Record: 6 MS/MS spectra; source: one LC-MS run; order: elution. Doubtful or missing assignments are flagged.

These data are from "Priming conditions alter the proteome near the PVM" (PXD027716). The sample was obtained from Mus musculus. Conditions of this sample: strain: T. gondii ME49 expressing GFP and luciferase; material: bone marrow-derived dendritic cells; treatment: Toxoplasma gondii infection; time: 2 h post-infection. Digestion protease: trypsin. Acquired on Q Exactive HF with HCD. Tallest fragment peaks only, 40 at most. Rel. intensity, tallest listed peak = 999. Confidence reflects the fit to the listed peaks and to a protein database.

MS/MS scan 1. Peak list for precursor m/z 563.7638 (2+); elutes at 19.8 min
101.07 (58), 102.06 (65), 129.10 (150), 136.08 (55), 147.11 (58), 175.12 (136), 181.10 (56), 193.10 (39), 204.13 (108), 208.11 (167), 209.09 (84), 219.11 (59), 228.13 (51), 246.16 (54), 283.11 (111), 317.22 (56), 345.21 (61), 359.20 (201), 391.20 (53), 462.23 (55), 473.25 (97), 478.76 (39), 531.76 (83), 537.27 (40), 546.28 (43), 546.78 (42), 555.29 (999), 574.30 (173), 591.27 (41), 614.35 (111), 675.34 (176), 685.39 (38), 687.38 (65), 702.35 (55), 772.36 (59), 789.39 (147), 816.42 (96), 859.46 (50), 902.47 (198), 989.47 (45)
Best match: M(+15.99)YENQQLGK
Chance of being right: 90%
Molecular formula: C47H75N13O17S; Neutral mass: 1125.513 Da; Residues the ladder does not order: M1-Y2, N4-Q6
Interpreted peaks: 101.07 [immonium Q]; 102.06 [immonium E]; 129.10 [y1-H2O]; 136.08 [immonium Y]; 147.11 [y1]; 204.13 [y2]; 283.11 [a2]; 317.22 [y3]; 531.76 [p-CH4SO++]; 687.38 [y6]; 816.42 [y7]
Further peaks fit a co-eluting peptide: QPLNTTNPSR (2+), giving 175.12 [y1]; 359.20 [y3]; 473.25 [y4]; 574.30 [y5]; 675.34 [y6]; 789.39 [y7]; 902.47 [y8]

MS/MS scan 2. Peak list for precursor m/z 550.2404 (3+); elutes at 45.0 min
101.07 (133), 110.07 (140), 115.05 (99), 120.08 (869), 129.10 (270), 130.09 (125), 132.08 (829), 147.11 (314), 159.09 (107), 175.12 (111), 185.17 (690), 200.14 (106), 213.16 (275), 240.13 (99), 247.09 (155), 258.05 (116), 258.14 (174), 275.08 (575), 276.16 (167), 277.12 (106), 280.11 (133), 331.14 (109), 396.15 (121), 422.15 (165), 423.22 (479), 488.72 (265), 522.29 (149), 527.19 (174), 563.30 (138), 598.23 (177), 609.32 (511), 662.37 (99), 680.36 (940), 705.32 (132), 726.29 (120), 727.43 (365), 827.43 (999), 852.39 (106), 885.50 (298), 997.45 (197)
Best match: HEEMAQAFEEWNK
Chance of being right: 99%
Molecular formula: C72H101N19O24S; Neutral mass: 1647.699 Da; Residues the ladder does not order: H1-E3, E9-N12
Interpreted peaks: 101.07 [immonium Q]; 110.07 [immonium H]; 120.08 [immonium F]; 129.10 [y1-H2O]; 130.09 [y1-NH3]; 147.11 [y1]; 159.09 [immonium W]; 331.14 [internal MAQ]; 396.15 [b3]; 527.19 [b4]; 598.23 [b5]; 705.32 [y5]; 726.29 [b6]; 852.39 [y6]

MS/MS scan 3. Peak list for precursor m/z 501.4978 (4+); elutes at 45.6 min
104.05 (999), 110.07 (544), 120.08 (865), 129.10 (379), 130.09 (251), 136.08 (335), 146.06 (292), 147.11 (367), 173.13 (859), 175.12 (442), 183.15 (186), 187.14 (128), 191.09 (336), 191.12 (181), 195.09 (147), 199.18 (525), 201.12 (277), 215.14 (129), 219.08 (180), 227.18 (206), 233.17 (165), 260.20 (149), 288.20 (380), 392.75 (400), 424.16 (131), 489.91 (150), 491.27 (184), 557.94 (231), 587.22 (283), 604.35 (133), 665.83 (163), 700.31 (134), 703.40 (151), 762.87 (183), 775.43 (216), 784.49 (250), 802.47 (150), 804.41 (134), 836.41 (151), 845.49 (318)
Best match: MSIFGHSM(+15.99)GGHGALIC(+57.02)ALK
Chance of being right: 99%
Molecular formula: C86H139N25O24S3; Neutral mass: 2001.962 Da; Residues the ladder does not order: M1-S2, S7-H11, G12-L14, C16-A17
Interpreted peaks: 104.05 [immonium M]; 110.07 [immonium H]; 120.08 [immonium F]; 129.10 [y1-H2O]; 130.09 [y1-NH3]; 147.11 [y1]; 173.13 [internal SI-CO]; 191.09 [a2]; 195.09 [internal GH]; 199.18 [internal LI-CO]; 201.12 [internal SI]; 219.08 [b2]; 227.18 [internal LI]; 260.20 [y2]; 489.91 [y14+++]; 491.27 [y4]; 557.94 [y16+++]; 604.35 [y5]; 665.83 [y13++]; 762.87 [y15++]; 804.41 [y16-CH4SO++]; 836.41 [y16++]; 845.49 [y8]

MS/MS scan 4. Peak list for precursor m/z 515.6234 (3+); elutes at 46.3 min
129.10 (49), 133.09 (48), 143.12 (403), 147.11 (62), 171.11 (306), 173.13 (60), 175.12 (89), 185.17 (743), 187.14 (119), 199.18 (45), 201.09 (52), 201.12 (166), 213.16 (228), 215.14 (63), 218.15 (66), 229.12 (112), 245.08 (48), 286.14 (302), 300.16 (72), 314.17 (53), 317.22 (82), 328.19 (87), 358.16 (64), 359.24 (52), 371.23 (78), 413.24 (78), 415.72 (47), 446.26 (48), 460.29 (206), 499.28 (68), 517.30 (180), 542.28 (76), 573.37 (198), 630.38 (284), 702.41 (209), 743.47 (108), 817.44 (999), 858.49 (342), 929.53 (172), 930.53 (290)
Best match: TLVAHIEQDIHLR
Chance of being right: 50%
Neutral mass: 1543.848 Da
Interpreted peaks: 175.12 [y1]; 187.14 [a2]; 215.14 [b2]

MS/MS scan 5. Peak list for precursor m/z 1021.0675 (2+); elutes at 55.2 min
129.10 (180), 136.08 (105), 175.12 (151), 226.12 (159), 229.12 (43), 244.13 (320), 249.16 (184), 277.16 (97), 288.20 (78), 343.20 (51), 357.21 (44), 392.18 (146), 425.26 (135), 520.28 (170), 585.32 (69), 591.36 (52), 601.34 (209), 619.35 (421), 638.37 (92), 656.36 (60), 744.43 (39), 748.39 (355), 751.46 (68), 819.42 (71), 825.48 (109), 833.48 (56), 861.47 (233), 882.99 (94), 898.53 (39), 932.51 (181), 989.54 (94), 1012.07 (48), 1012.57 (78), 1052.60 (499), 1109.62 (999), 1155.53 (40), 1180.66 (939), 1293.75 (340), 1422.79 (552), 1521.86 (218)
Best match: YIDKVEIAGPGFINVHLR
Chance of being right: 99%
Molecular formula: C95H149N25O25; Neutral mass: 2040.120 Da; Residues the ladder does not order: Y1-I2, P10-G11, N14-V15
Interpreted peaks: 136.08 [immonium Y]; 175.12 [y1]; 226.12 [internal AGP]; 229.12 [internal ID]; 244.13 [internal DK]; 249.16 [a2]; 277.16 [b2]; 288.20 [y2]; 343.20 [internal DKV]; 357.21 [internal IDK]; 392.18 [b3]; 425.26 [y3]; 520.28 [b4]; 601.34 [b5-H2O]; 619.35 [b5]; 638.37 [y5]; 748.39 [b6]; 751.46 [y6]; 825.48 [y15++]; 833.48 [a7]; 861.47 [b7]; 882.99 [y16++]; 898.53 [y7]; 932.51 [b8]; 989.54 [b9]; 1012.07 [p-H2O++]; 1012.57 [p-H2O++ isotope]; 1052.60 [y9]; 1109.62 [y10]; 1180.66 [y11]; 1293.75 [y12]; 1422.79 [y13]; 1521.86 [y14]

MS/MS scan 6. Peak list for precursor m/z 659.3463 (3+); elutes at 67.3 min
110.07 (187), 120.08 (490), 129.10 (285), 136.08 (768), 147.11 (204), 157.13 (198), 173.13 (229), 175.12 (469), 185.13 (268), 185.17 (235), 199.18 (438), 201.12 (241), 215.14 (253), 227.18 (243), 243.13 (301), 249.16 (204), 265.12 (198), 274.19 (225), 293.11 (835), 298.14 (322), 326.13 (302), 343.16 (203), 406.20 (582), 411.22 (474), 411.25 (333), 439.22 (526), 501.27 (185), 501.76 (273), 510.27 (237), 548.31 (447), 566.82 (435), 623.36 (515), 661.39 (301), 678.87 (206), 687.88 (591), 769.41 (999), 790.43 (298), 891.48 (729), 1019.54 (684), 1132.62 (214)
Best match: (-17.03)-QDVIYELIQTELHHVR
Chance of being right: 99%
Molecular formula: C89H138N24O27; Neutral mass: 1975.017 Da; Residues the ladder does not order: Q1-V3
Interpreted peaks: 110.07 [immonium H]; 136.08 [immonium Y]; 175.12 [y1]; 199.18 [internal LI-CO]; 215.14 [internal EL-CO]; 227.18 [internal LI]; 243.13 [internal EL]; 265.12 [internal YE-CO]; 274.19 [y2]; 293.11 [internal YE]; 298.14 [a3]; 326.13 [b3]; 406.20 [internal IYE]; 411.22 [a4]; 411.25 [y3]; 439.22 [b4]; 501.27 [y8-H2O++]; 501.76 [y8-NH3++]; 510.27 [y8++]; 548.31 [y4]; 566.82 [y9++]; 623.36 [y10++]; 661.39 [y5]; 678.87 [y11-H2O++]; 687.88 [y11++]; 769.41 [y12++]; 790.43 [y6]; 891.48 [y7]; 1019.54 [y8]; 1132.62 [y9]